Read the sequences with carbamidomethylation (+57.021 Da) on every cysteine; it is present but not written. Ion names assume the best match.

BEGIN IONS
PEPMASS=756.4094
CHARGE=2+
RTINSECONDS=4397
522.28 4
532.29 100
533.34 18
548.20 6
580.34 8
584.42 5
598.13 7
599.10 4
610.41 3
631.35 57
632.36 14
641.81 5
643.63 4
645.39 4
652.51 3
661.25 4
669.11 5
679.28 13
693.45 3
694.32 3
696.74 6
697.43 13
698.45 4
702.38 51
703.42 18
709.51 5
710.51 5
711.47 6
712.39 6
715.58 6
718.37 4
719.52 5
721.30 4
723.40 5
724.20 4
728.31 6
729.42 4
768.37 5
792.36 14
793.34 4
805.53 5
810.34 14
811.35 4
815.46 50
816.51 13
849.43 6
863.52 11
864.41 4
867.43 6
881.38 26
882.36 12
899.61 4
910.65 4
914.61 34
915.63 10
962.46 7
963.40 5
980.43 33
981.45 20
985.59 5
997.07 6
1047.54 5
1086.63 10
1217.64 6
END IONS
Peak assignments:
y4 532.29
y4 iso1 533.34
b5 598.13
y5 631.35
y5 iso1 632.36
b6-18 679.28
y6 702.38
y6 iso1 703.42
b7-18 792.36
b7-18 iso1 793.34
b7 810.34
b7 iso1 811.35
y7 815.46
y7 iso1 816.51
b8-18 863.52
b8-18 iso1 864.41
b8 881.38
b8 iso1 882.36
y8 914.61
y8 iso1 915.63
b9-18 962.46
b9-18 iso1 963.40
b9 980.43
b9 iso1 981.45
y9 985.59
y10 1086.63
y11 1217.64
Top candidate: YMMTAVLAVPFLR
Match probability: 99%
Molecular formula: C71H114N16O16S2
Cleavages seen: 8 of 12
Measured neutral mass: 1510.804 Da
Residues the ladder does not order: Y1-M2, P10-R13

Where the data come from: Organism(s): Trypanosoma cruzi Dm28c. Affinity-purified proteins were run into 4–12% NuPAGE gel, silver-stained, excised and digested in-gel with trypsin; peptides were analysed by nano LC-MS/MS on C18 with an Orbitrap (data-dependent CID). Conditions of this sample: strain: Dm28c; genotype: wild type. Digestion protease: trypsin. Data acquired on LTQ Orbitrap XL ETD. Low-resolution MS/MS; allow 0.5 m/z on fragment masses.